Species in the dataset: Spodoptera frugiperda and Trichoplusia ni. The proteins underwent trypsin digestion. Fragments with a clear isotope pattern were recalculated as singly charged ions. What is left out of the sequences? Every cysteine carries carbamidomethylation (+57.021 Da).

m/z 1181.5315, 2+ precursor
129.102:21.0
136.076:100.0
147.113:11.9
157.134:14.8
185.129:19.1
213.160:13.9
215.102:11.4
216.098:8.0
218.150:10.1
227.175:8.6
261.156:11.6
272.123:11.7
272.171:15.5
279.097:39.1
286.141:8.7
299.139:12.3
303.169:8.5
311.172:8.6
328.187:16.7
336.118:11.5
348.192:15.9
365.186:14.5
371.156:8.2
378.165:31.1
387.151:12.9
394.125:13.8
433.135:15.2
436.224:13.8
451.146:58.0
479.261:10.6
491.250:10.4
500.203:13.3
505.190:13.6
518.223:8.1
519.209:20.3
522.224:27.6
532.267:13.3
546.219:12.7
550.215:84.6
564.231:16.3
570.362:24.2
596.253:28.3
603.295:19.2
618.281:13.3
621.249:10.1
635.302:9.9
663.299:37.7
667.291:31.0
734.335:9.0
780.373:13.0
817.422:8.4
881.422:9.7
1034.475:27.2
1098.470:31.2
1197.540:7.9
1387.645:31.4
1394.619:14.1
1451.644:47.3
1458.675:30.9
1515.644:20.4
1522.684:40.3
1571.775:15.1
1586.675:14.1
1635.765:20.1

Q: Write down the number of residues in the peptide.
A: Residue count: 23.

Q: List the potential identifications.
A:
  GDYDVIIAGGGM[+15.9949]VGCTLACAM[+15.9949]AK (confidence 99%)

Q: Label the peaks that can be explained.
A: Y immonium = 136.076, b5 = 550.215, b4 = 451.146, y15-CH4SO = 1451.644, y16-CH4SO = 1522.684, b6 = 663.299, y10 = 1098.470, internal YDV = 378.165, y6 = 667.291, y5 = 596.253, y10-CH4SO = 1034.475, y1-H2O = 129.102, y15 = 1515.644, y17-CH4SO = 1635.765, y6-CH4SO = 603.295, internal DVI = 328.187, b4-H2O = 433.135, y3 = 365.186, y14-CH4SO = 1394.619, y16 = 1586.675, internal DYD = 394.125, y4 = 436.224, y7 = 780.373, y1 = 147.113, b3 = 336.118, internal YDVI = 491.250, y2 = 218.150, a6 = 635.302, y8 = 881.422, y8-CH4SO = 817.422, y11 = 1197.540